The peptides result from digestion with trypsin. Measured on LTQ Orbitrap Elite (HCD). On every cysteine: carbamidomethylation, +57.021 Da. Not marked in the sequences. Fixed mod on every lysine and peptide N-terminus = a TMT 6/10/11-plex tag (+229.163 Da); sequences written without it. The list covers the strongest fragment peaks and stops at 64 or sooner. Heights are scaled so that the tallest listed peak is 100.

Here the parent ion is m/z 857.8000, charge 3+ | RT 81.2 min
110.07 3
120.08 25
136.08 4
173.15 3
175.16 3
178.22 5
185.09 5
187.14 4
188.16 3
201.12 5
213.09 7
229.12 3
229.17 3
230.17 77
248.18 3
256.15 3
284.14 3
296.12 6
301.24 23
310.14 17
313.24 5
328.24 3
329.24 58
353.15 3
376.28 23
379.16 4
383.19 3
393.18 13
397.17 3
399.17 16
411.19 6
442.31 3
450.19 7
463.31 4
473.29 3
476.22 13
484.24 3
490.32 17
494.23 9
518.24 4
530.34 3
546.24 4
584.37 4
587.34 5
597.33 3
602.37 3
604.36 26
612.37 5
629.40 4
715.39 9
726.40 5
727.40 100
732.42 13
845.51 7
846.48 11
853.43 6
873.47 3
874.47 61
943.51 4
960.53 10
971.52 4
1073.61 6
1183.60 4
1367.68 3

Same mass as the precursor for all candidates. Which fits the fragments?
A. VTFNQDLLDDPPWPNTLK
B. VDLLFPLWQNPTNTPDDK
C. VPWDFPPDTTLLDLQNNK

C, VPWDFPPDTTLLDLQNNK. Matched b and y ions per candidate: 2 for A, 2 for B and 13 for C.

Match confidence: 99%
What each peak is:
376.28	y1
490.32	y2
604.36	y3
732.42	y4
845.51	y5
960.53	y6
1073.61	y7
329.24	b1
612.37	b3
727.40	b4
874.47	b5
971.52	b6
1183.60	b8
473.29	y2-17
587.34	y3-17
715.39	y4-17
943.51	y6-17
1367.68	b10-18
301.24	a1
584.37	a3
846.48	a5
185.09	int. PD-28
201.12	int. LD-28
213.09	int. PD
229.12	int. LD
284.14	int. PW
310.14	int. PPD
399.17	int. PWD
411.19	int. PPDT
546.24	int. PWDF
120.08	imm F
230.17	whole tag